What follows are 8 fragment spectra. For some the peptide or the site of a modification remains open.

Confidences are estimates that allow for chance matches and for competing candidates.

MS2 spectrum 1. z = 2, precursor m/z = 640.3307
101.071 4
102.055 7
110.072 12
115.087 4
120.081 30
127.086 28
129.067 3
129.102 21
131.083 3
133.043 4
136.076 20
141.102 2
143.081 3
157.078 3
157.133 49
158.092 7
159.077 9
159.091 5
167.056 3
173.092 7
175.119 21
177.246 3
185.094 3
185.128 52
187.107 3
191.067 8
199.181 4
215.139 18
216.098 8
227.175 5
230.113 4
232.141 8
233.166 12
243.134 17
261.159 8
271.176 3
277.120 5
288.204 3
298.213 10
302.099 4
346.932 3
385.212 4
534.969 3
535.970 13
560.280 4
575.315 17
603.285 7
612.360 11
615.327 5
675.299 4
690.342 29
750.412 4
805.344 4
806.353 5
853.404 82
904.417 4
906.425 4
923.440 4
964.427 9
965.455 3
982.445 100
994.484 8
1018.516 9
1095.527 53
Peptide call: ALIEYDE[Carbamidomethyl]TLR [0.75]
Peak assignments: 102.055 [imm(E)] | 136.076 [imm(Y)] | 157.133 [a2+] | 158.092 [y1-NH3+] | 175.119 [y1+] | 185.128 [b2+] | 199.181 [internal LI-CO] | 215.139 [internal TL] | 227.175 [internal LI] | 243.134 [internal IE] | 271.176 [y2-NH3+] | 288.204 [y2+] | 298.213 [b3+] | 302.099 [internal DE[Carbamidomethyl]] | 575.315 [y4+] | 690.342 [y5+] | 853.404 [y6+] | 982.445 [y7+] | 1095.527 [y8+]

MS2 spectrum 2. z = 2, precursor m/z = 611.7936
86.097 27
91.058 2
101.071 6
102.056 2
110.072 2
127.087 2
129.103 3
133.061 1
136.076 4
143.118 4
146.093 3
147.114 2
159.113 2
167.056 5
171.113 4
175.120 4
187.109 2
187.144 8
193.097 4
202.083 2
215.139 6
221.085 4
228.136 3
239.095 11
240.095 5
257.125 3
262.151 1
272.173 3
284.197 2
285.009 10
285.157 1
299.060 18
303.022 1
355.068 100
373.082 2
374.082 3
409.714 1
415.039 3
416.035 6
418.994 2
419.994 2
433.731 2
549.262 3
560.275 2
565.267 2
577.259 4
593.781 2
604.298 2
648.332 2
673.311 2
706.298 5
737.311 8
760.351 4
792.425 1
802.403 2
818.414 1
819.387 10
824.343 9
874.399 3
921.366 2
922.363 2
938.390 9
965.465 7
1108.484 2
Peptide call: LGLNSGDEAM[Oxidation]AK as its M+1 isotope [0.90]
Peak assignments: 86.097 [imm(L/I)] | 102.056 [imm(E)] | 129.103 [y1-H2O+] | 143.118 [a2+] | 147.114 [y1+] | 171.113 [b2+] | 284.197 [b3+] | 565.267 [y5+] | 673.311 [y7-CH4SO+] | 737.311 [y7+] | 760.351 [y8-CH4SO+] | 824.343 [y8+] | 921.366 [y9-NH3+] | 922.363 [y9-NH3+ iso1] | 938.390 [y9+] | 1108.484 [y11+]

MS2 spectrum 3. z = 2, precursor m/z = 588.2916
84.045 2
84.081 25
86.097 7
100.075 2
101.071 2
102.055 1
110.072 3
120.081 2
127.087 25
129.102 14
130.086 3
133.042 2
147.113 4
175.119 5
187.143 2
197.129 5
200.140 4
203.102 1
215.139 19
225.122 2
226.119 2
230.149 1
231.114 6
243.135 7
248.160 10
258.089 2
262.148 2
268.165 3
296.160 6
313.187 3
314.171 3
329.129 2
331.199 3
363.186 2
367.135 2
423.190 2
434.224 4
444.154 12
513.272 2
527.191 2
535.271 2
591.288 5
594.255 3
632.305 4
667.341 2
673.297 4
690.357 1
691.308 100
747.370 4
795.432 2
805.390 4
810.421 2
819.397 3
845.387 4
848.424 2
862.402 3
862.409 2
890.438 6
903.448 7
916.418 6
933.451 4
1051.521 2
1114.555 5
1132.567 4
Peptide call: ELAK[Carbamyl]PC[Carbamidomethyl]ADTK [0.90]
Peak assignments: 84.045 [imm(E-H2O)] | 84.081 [imm(K-NH3)] | 86.097 [imm(L/I)] | 102.055 [a1+] | 129.102 [y1-H2O+] | 130.086 [y1-NH3+] | 133.042 [imm(C(cam))] | 147.113 [y1+] | 215.139 [a2+] | 225.122 [b2-H2O+] | 230.149 [y2-H2O+] | 243.135 [b2+] | 248.160 [y2+] | 258.089 [internal PC[Carbamidomethyl]] | 296.160 [b3-H2O+] | 314.171 [b3+] | 329.129 [internal PC[Carbamidomethyl]A] | 363.186 [y3+] | 423.190 [y7-NH3++] | 434.224 [y4+] | 444.154 [internal PC[Carbamidomethyl]AD] | 594.255 [y5+] | 673.297 [y6-H2O+] | 691.308 [y6+] | 845.387 [y7-NH3+] | 862.409 [y7+] | 916.418 [y8-NH3+] | 933.451 [y8+]

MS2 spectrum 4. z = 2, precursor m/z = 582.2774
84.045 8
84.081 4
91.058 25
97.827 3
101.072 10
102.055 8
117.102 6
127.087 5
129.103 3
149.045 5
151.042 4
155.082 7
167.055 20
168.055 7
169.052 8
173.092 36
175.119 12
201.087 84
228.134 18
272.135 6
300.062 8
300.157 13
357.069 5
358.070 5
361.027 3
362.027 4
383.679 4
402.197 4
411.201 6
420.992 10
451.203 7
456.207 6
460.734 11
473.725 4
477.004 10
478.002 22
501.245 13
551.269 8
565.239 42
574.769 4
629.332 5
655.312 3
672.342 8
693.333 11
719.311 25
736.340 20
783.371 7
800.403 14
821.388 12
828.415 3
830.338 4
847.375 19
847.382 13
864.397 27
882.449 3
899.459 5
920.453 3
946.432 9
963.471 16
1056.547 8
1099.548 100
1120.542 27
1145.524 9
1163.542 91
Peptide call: AEVQK[Carbamyl]NM[Oxidation]ER [0.90]
Peak assignments: 84.045 [imm(E-H2O)] | 101.072 [imm(Q)] | 102.055 [imm(E)] | 173.092 [a2+] | 175.119 [y1+] | 201.087 [b2+] | 300.157 [b3+] | 451.203 [y3+] | 473.725 [y7-NH3++] | 501.245 [y4-CH4SO+] | 565.239 [y4+] | 672.342 [y5-CH4SO+] | 719.311 [y5-NH3+] | 736.340 [y5+] | 800.403 [y6-CH4SO+] | 847.375 [y6-NH3+] | 864.397 [y6+] | 946.432 [y7-NH3+] | 963.471 [y7+] | 1163.542 [prec+]

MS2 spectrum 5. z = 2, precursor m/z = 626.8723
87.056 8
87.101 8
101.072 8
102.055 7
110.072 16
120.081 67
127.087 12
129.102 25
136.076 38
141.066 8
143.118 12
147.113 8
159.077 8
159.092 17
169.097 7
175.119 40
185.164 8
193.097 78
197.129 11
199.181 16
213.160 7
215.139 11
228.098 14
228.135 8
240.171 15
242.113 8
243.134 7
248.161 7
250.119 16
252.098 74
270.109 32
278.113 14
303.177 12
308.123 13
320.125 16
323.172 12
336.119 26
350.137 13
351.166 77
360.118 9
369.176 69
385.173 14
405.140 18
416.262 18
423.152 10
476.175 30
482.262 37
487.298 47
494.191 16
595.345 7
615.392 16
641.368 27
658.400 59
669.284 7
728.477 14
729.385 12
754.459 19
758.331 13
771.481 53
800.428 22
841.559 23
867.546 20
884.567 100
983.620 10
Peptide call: [Formyl]-DPKLLERVVR [0.40]
Peak assignments: 102.055 [imm(E)] | 175.119 [y1+] | 351.166 [b3-H2O+] | 369.176 [b3+] | 482.262 [b4+] | 595.345 [b5+] | 641.368 [y5-NH3+] | 658.400 [y5+] | 754.459 [y6-NH3+] | 771.481 [y6+] | 867.546 [y7-NH3+] | 884.567 [y7+]

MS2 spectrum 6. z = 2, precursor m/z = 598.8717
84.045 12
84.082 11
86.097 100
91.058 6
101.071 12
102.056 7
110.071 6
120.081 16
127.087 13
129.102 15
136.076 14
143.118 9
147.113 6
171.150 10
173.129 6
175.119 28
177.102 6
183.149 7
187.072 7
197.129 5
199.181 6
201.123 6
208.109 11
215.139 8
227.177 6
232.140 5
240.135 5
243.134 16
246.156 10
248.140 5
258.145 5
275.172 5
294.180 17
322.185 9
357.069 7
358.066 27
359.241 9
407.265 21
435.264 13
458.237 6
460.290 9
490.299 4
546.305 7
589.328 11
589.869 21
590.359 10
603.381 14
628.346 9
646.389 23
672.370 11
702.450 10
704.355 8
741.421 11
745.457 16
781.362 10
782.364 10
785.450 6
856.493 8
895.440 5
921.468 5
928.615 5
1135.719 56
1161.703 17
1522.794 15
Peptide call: not identified

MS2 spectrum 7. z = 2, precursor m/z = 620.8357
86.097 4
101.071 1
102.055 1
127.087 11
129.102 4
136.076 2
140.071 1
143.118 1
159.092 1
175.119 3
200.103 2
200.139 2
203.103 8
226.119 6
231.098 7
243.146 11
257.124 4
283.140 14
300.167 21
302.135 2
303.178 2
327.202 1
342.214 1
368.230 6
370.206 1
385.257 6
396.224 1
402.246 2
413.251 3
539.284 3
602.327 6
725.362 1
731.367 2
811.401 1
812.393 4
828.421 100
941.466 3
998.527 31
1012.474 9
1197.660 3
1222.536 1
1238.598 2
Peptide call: AK[Carbamyl]GLPEAEVQR [0.75]; or [Carbamyl]-AKGLPEAEVQR [0.15]
Same sequence; the site is what is uncertain.
Peak assignments, taking the likeliest candidate: 86.097 [imm(L/I)] | 101.071 [imm(Q)] | 102.055 [imm(E)] | 175.119 [y1+] | 226.119 [b2-NH3+] | 243.146 [b2+] | 283.140 [b3-NH3+] | 300.167 [b3+] | 303.178 [y2+] | 342.214 [internal K[Carbamyl]GL] | 385.257 [a4+] | 396.224 [b4-NH3+] | 402.246 [y3+] | 413.251 [b4+] | 602.327 [y5+] | 731.367 [y6+] | 811.401 [y7-NH3+] | 828.421 [y7+] | 998.527 [y9+]

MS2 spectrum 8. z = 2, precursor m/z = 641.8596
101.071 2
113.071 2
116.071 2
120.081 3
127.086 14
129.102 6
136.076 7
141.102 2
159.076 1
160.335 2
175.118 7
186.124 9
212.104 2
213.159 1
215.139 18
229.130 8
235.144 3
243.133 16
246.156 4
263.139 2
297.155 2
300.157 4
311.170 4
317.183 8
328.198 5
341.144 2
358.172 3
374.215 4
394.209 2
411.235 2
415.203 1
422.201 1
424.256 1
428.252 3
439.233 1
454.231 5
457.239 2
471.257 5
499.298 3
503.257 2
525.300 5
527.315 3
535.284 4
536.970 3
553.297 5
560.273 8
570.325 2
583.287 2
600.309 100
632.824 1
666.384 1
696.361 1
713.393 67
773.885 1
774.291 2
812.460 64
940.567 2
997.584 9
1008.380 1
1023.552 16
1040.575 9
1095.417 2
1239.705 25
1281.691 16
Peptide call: LEGK[Carbamyl]VLPEQAR [0.90]
Peak assignments: 101.071 [imm(Q)] | 175.118 [y1+] | 213.159 [internal VL] | 215.139 [a2+] | 229.130 [y2-NH3+] | 243.133 [b2+] | 246.156 [y2+] | 300.157 [b3+] | 328.198 [internal GK[Carbamyl]V] | 358.172 [internal EGK[Carbamyl]] | 374.215 [y3+] | 454.231 [b4-NH3+] | 457.239 [internal EGK[Carbamyl]V] | 471.257 [b4+] | 503.257 [y4+] | 553.297 [b5-NH3+] | 570.325 [b5+] | 583.287 [y5-NH3+] | 600.309 [y5+] | 666.384 [b6-NH3+] | 696.361 [y6-NH3+] | 713.393 [y6+] | 812.460 [y7+] | 1023.552 [y9-NH3+] | 1040.575 [y9+]

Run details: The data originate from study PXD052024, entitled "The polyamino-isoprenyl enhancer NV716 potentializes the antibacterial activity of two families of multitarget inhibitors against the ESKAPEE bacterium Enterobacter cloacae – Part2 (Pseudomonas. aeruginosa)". Sample source (organism): Pseudomonas aeruginosa BWHPSA046. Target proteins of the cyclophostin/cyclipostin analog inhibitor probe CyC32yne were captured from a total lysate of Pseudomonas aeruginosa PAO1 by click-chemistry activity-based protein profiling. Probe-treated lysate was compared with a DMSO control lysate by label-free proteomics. Protein digestion was performed with trypsin. The instrument was Q Exactive Plus. Note that fragments of known charge are reported as if singly charged.